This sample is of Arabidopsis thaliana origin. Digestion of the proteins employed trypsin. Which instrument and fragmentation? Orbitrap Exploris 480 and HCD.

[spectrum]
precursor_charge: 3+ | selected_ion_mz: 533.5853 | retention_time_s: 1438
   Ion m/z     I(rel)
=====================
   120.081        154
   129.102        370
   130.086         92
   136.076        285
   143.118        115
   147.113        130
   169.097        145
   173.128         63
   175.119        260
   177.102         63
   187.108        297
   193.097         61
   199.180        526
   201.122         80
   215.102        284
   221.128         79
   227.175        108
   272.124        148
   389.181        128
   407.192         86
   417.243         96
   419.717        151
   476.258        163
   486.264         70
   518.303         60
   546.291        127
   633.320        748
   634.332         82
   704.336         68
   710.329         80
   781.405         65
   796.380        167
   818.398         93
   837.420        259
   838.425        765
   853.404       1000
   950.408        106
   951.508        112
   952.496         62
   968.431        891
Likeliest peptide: LSGDINEEVDTHNR (prob. 60%)
Measured neutral mass: 1597.734 Da
What each peak is: 173.128 -> a2, 175.119 -> y1, 201.122 -> b2, 486.264 -> b5